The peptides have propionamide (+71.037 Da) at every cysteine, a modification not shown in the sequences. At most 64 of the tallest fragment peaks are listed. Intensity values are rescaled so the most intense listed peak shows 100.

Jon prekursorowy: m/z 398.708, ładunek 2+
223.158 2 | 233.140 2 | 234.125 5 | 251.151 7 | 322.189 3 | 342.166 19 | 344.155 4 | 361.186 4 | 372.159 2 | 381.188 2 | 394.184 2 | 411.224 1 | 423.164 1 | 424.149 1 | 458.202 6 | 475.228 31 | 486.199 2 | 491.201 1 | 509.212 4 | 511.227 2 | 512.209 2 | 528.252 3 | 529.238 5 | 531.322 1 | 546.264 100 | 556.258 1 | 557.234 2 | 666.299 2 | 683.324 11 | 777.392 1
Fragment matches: 361.186 -> y3, 475.228 -> y4, 546.264 -> y5, 683.324 -> y6, 342.166 -> y6++, 251.151 -> b2, 322.189 -> b3, 344.155 -> y3-NH3, 458.202 -> y4-NH3, 528.252 -> y5-H2O, 529.238 -> y5-NH3, 666.299 -> y6-NH3, 233.140 -> b2-H2O, 223.158 -> a2, 394.184 -> internal HANA
Hits:
1. LHANADR [secure]
Mods: none
Monoisotopic mass: 795.3987 Da
Matched intensity: 87%
Cleavages seen: 4 of 6
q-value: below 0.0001
Organism: Homo sapiens
Neutral mass: 795.401 Da
Peptide ends: one end was not made by the enzyme

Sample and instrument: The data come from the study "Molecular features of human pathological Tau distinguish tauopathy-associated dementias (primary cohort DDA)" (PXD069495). Material from Homo sapiens was analysed. Recorded for this sample: material: cerebral cortex; clinical group: chronic traumatic encephalopathy; extract: sarkosyl-insoluble fraction. Proteolytic enzyme: trypsin. Source instrument: timsTOF Pro.